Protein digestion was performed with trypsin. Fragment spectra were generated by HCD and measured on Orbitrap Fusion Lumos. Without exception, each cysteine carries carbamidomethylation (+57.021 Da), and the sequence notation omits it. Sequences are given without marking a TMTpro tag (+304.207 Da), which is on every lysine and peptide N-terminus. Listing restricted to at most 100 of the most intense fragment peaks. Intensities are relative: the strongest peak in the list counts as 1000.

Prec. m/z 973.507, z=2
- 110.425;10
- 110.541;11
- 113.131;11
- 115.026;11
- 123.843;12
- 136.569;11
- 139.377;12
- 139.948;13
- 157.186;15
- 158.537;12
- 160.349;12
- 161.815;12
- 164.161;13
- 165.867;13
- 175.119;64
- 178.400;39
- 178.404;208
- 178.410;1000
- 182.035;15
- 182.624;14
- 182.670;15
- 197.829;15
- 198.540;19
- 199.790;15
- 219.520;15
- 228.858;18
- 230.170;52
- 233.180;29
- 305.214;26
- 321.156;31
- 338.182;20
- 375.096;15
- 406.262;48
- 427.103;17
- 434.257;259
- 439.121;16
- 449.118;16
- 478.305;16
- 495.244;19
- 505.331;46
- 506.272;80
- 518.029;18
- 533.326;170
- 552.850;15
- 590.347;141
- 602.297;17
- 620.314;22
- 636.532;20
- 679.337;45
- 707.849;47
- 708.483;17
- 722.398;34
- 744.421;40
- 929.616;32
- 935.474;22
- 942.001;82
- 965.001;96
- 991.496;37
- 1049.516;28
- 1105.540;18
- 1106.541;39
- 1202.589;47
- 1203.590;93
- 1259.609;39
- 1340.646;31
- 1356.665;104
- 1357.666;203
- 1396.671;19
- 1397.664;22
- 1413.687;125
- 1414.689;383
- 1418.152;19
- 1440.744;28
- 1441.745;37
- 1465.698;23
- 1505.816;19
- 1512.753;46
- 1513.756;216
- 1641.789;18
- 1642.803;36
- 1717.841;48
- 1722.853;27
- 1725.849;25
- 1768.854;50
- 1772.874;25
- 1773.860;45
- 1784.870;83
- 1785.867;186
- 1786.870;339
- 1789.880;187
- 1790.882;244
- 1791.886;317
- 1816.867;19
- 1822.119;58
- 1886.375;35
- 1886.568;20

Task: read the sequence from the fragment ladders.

Neutral precursor mass: 1944.999 Da, from m/z 973.507 at charge 2+.

For the y series, read from the C-terminus and start from water plus a proton (19.018):
y1 175.119: +156.101 = R
y2 338.182: +163.063 = Y
y4 506.272: +168.090 = possibly A + P
y5 620.314: +114.042 = N
y(n) 991.496: +371.182 = an unassigned stretch
y(n) 1105.540: +114.044 = a mass that would fit N, or G + G
y(n) 1202.589: +97.049 = P
y(n) 1259.609: +57.020 = G
y(n) 1356.665: +97.056 = P
y(n) 1413.687: +57.022 = G
y(n) 1512.753: +99.066 = V
Last y ion to whole peptide (MH+): 433.25 = E with the terminal +304.21

The b ions, taken from the N-terminus, build up from a proton (1.007):
b1 434.257: +433.250 = E with the terminal +304.21
b2 533.326: +99.069 = V
b3 590.347: +57.021 = G
b5 744.421: +154.074 = possibly G + P
b(n) 1440.744: +696.323 = an unassigned stretch

From these steps alone: EVGPGP(114.044 Da)(371.182 Da)N(168.090 Da)YR.

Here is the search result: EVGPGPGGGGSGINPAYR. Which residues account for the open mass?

GG weighs 114.043, for the gap of 114.044.
GGSGI weighs 371.180, for the gap of 371.182.
PA weighs 168.090, for the gap of 168.090.
The peptide's calculated mass is 1944.998 Da.

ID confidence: 99%
Fragment matches:
y1 175.119
y2 338.182
y4 506.272
y5 620.314
y10 991.496
y12 1105.540
y13 1202.589
y14 1259.609
y15 1356.665
y16 1413.687
y17 1512.753
b1 434.257
b2 533.326
b3 590.347
b5 744.421
b14 1440.744
y2-NH3 321.156
y16-NH3 1396.671
a1 406.262
a2 505.331
precursor-NH3²⁺ 965.001
tag ion 305.214
y16-NH3+i 1397.664
b14+i 1441.745